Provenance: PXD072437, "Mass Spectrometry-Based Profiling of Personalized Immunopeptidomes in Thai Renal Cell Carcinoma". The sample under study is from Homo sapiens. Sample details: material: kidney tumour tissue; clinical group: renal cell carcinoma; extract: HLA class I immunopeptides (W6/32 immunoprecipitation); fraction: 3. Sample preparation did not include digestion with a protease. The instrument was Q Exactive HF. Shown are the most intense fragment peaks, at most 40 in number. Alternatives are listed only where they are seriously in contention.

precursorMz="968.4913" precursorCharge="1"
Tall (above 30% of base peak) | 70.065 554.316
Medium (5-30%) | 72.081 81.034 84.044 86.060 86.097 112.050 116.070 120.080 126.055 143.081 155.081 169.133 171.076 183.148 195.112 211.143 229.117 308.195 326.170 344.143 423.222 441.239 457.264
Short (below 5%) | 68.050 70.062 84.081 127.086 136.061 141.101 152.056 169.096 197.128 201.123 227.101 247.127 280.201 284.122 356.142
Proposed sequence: VEDAPPIDL
Reliability: very high
Mods: none | Explained intensity: 71% | Backbone bonds with an ion: 5 of 8 | Protein: DNA-directed RNA polymerase II subunit RPB2 (POLR2B, P30876) | Protein positions: 59-67 | Taxon: Homo sapiens | Measured neutral mass: 967.484 Da | Order not fixed by the main ion series: V1-E2, P6-I7, D8-L9
Peak identities:
imm(P) 70.065
imm(V) 72.081
imm(E-H2O) 84.044
imm(L/I) 86.097
int AP-CO 141.101
int AP 169.096
int PI-CO 183.148
int PP 195.112
a2 201.123
int PI 211.143
b2 229.117
y2 247.127
int DAP 284.122
int PPI 308.195
int PID 326.170
b3 344.143
int PPID 423.222
y4 457.264
y5 554.316